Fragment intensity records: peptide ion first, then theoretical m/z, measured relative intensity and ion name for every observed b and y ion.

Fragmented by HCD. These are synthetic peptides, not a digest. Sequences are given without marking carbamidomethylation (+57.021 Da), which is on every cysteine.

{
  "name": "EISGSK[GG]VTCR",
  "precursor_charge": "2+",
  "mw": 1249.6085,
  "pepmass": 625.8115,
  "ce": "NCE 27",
  "peakList": [[175.119, 60, "y1"], [243.134, 180, "b2"], [335.150, 110, "y2"], [389.205, 60, "y5 2+"], [432.721, 110, "y6 2+"], [436.197, 400, "y3"], [461.232, 120, "y7 2+"], [474.219, 80, "b5"], [504.748, 999, "y8 2+"], [535.266, 260, "y4"], [561.290, 140, "y9 2+"], [777.404, 150, "y5"], [815.426, 50, "b7"], [864.436, 90, "y6"], [916.473, 40, "b8"], [921.457, 280, "y7"], [1008.489, 899, "y8"]]
}

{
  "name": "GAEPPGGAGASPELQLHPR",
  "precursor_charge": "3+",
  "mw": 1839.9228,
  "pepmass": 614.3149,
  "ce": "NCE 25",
  "peakList": [[129.066, 103, "b2"], [258.108, 69, "b3"], [272.172, 69, "y2"], [409.231, 34, "y3"], [495.280, 69, "y8 2+"], [602.825, 69, "y11 2+"], [666.855, 34, "y13 2+"], [695.365, 69, "y14 2+"], [743.892, 620, "y15 2+"], [792.418, 999, "y16 2+"]]
}

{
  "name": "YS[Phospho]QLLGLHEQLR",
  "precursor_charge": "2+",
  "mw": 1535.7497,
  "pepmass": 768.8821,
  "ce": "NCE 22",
  "peakList": [[175.119, 150, "y1"], [288.203, 80, "y2"], [416.262, 130, "y3"], [545.304, 200, "y4"], [572.212, 130, "b4"], [603.851, 470, "y10 2+"], [682.363, 549, "y5"], [685.296, 60, "b5"], [687.350, 140, "y11 2+"], [795.447, 160, "y6"], [852.469, 999, "y7"], [855.401, 50, "b7"], [965.553, 549, "y8"], [992.460, 90, "b8"], [1078.637, 110, "y9"], [1362.645, 50, "b11"]]
}

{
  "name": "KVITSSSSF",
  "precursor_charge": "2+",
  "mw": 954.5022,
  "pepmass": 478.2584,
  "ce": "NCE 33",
  "peakList": [[166.086, 999, "y1"], [228.171, 50, "b2"], [253.118, 400, "y2"], [340.150, 20, "y3"], [341.255, 170, "b3"], [442.302, 90, "b4"], [529.334, 80, "b5"], [616.366, 60, "b6"], [703.398, 100, "b7"], [790.430, 80, "b8"], [827.415, 20, "y8"]]
}

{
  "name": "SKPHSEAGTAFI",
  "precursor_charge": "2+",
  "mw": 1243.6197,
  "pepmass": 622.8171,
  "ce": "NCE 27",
  "peakList": [[132.102, 110, "y1"], [216.134, 140, "b2"], [279.170, 579, "y2"], [448.217, 80, "b9 2+"], [450.246, 40, "b4"], [451.255, 30, "y4"], [483.736, 569, "b10 2+"], [557.270, 639, "b11 2+"], [666.321, 40, "b6"], [737.358, 60, "b7"], [794.379, 30, "b8"], [895.427, 120, "b9"], [966.464, 999, "b10"], [1029.500, 260, "y10"], [1113.532, 260, "b11"]]
}

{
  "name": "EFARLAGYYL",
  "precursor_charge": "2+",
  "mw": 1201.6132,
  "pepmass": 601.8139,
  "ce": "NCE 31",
  "peakList": [[132.102, 290, "y1"], [277.118, 20, "b2"], [295.165, 559, "y2"], [454.735, 40, "b8 2+"], [504.257, 50, "b4"], [617.341, 30, "b5"], [688.378, 100, "b6"], [745.399, 220, "b7"], [855.472, 20, "y7"], [908.462, 999, "b8"], [926.509, 100, "y8"], [1071.526, 260, "b9"]]
}

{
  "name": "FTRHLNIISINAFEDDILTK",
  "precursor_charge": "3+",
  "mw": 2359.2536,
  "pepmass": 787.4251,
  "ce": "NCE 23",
  "peakList": [[147.113, 133, "y1"], [248.160, 133, "y2"], [361.245, 67, "y3"], [385.209, 200, "b6 2+"], [441.751, 733, "b7 2+"], [498.293, 666, "b8 2+"], [541.809, 466, "b9 2+"], [583.290, 133, "y10 2+"], [589.356, 733, "y5"], [598.351, 200, "b10 2+"], [639.832, 67, "y11 2+"], [655.367, 666, "b5"], [690.891, 999, "b12 2+"], [704.383, 133, "y6"], [764.425, 266, "b13 2+"], [769.410, 133, "b6"], [828.946, 133, "b14 2+"], [833.425, 333, "y7"], [882.494, 133, "b7"], [943.973, 67, "b16 2+"], [980.494, 666, "y8"], [995.578, 133, "b8"], [1000.515, 133, "b17 2+"], [1051.531, 333, "y9"], [1057.057, 67, "b18 2+"], [1165.573, 533, "y10"], [1278.658, 133, "y11"], [1365.690, 266, "y12"]]
}

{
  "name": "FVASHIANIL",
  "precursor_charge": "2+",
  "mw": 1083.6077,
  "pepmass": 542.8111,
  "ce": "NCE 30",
  "peakList": [[132.102, 390, "y1"], [245.186, 170, "y2"], [247.144, 280, "b2"], [318.181, 20, "b3"], [359.229, 10, "y3"], [363.700, 30, "b7 2+"], [420.722, 110, "b8 2+"], [477.264, 30, "b9 2+"], [542.272, 110, "b5"], [655.356, 190, "b6"], [680.409, 50, "y6"], [726.393, 220, "b7"], [767.441, 30, "y7"], [838.478, 230, "y8"], [840.436, 999, "b8"], [937.547, 30, "y9"], [953.520, 240, "b9"]]
}

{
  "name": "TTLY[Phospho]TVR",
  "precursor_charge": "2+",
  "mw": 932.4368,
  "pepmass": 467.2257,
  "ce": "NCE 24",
  "peakList": [[203.103, 420, "b2"], [274.187, 40, "y2"], [316.187, 10, "b3"], [366.178, 490, "y5 2+"], [375.235, 90, "y3"], [416.702, 320, "y6 2+"], [559.216, 20, "b4"], [618.265, 549, "y4"], [731.349, 999, "y5"], [832.396, 100, "y6"]]
}

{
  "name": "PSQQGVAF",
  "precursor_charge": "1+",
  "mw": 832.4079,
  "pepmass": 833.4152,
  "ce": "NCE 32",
  "peakList": [[185.092, 170, "b2"], [237.123, 130, "y2"], [313.151, 999, "b3"], [441.209, 899, "b4"], [498.231, 779, "b5"], [521.272, 150, "y5"], [597.299, 739, "b6"], [649.330, 70, "y6"], [668.336, 310, "b7"]]
}

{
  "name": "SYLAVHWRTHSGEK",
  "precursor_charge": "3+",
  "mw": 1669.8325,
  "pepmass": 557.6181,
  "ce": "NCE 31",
  "peakList": [[147.113, 30, "y1"], [251.103, 200, "b2"], [333.177, 20, "y3"], [364.187, 60, "b3"], [420.209, 40, "y4"], [435.224, 30, "b4"], [500.752, 50, "y8 2+"], [557.793, 20, "b9 2+"], [569.281, 230, "y9 2+"], [618.815, 200, "y10 2+"], [654.334, 619, "y11 2+"], [658.315, 20, "y6"], [710.876, 999, "y12 2+"], [762.871, 20, "b13 2+"], [792.408, 60, "y13 2+"], [814.417, 20, "y7"], [1000.496, 60, "y8"], [1137.555, 30, "y9"]]
}

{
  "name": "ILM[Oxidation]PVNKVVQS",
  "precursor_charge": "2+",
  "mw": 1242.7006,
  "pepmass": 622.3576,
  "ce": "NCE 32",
  "peakList": [[106.050, 60, "y1"], [227.175, 699, "b2"], [234.108, 220, "y2"], [333.177, 50, "y3"], [374.211, 420, "b3"], [435.756, 100, "y8 2+"], [509.273, 160, "y9 2+"], [560.340, 80, "y5"], [674.383, 170, "y6"], [684.375, 30, "b6"], [773.452, 70, "y7"], [812.470, 50, "b7"], [870.504, 999, "y8"], [911.538, 130, "b8"], [1010.607, 90, "b9"], [1017.540, 120, "y9"]]
}

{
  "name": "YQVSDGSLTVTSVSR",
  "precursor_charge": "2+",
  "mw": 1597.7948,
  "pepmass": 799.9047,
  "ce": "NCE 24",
  "peakList": [[175.119, 10, "y1"], [262.151, 80, "y2"], [292.129, 999, "b2"], [361.219, 30, "y3"], [391.198, 300, "b3"], [448.251, 90, "y4"], [478.230, 60, "b4"], [549.299, 200, "y5"], [593.257, 80, "b5"], [648.367, 120, "y6"], [650.278, 20, "b6"], [654.344, 70, "y13 2+"], [718.373, 50, "y14 2+"], [737.310, 40, "b7"], [749.415, 240, "y7"], [850.394, 40, "b8"], [862.499, 140, "y8"], [949.531, 80, "y9"], [951.442, 20, "b9"], [1006.553, 240, "y10"], [1050.510, 20, "b10"], [1121.580, 190, "y11"], [1151.558, 20, "b11"], [1208.612, 689, "y12"], [1307.680, 619, "y13"]]
}